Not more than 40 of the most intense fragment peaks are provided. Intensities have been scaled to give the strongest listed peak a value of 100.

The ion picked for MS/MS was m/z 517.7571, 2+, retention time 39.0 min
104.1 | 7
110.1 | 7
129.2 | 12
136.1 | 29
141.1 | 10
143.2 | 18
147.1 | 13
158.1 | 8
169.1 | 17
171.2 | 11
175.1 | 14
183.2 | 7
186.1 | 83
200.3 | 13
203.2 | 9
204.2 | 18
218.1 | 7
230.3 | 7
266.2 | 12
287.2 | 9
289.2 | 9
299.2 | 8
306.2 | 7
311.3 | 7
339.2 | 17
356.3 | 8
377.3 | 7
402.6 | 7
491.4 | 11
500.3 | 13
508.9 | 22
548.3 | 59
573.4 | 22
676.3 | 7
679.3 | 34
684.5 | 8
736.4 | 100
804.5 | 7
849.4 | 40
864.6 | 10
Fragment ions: y1 +R at 175.1, y3 +TT at 377.3, y4 +N at 491.4, y5 +G at 548.3, y6 +M at 679.3, y7 +G at 736.4, y8 +L at 849.4, b2 +AN at 186.1, b3 +L at 299.2, b4 +G at 356.3, b2-NH3 at 169.1, b4-NH3 at 339.2, a2 or y1-NH3 at 158.1, parent-H2O²⁺ at 508.9, imm(M) at 104.1
Best hit: ANLGMGNTTR
Certainty: 99%
Alternatives: n/a
Modifications: none; Cleavages seen: 7 of 9; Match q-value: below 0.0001; Protein match: Putative virion structural protein 8 (SPN3US_0081, G5DEH4)

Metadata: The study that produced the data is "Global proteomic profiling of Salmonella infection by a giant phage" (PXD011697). Source organism: Salmonella phage SPN3US. Sample details: material: cells; medium: M9CA medium with glucose. The digesting enzyme was trypsin. The mass spectrometer was Orbitrap Fusion Lumos. MS2 resolution: low (0.5 m/z tolerance).